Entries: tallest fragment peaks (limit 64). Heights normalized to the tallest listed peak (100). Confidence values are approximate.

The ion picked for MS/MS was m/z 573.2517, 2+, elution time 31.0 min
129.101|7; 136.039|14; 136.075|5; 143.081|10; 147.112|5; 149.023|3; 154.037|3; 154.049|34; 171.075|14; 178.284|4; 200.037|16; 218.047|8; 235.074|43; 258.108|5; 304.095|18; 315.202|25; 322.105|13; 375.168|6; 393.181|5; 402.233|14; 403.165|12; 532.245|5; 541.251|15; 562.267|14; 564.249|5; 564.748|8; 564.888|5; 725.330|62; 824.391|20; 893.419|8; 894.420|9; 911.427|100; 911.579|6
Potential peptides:
  SM(+15.99)SVYC(+57.02)SPAK | 0.99
Monoisotopic mass: 1144.4893 Da
Precursor mass error: -0.4 ppm
Bond coverage: 7 of 9
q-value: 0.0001
Protein: Sarcoplasmic/endoplasmic reticulum calcium ATPase 1 (Atp2a1, Q8R429)
Precursor neutral mass: 1144.489 Da
Residues the ladder does not order: S1-M2, P8-A9
Peak labels: y1-H2O = 129.101, Imm-Y = 136.075, y1 = 147.112, b2-CH4SO = 171.075, b2 = 235.074, b3-CH4SO = 258.108, b3-H2O = 304.095, y3 = 315.202, b3 = 322.105, y4 = 402.233, b4-H2O = 403.165, precursor-CH4SO^2 = 541.251, y5 = 562.267, precursor-H2O^2 = 564.249, y6 = 725.330, y7 = 824.391, y8-H2O = 893.419, y8-H2O 13C = 894.420, y8 = 911.427

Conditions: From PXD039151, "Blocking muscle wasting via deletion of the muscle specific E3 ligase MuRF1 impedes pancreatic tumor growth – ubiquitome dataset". Source organism: Mus musculus. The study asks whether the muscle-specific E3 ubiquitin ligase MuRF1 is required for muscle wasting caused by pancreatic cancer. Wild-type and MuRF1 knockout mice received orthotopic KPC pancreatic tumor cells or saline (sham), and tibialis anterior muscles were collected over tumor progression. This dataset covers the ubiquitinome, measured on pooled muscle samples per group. Tibialis anterior muscles pooled per group (3-6 mice), proteins extracted and trypsin digested, diGly (K-ε-GG) peptides enriched with the PTMScan Ubiquitin Remnant Motif kit, LC-MS/MS on Orbitrap Fusion Lumos. Proteins were cut into peptides with trypsin. How were the spectra acquired? On Orbitrap Fusion Lumos, using HCD.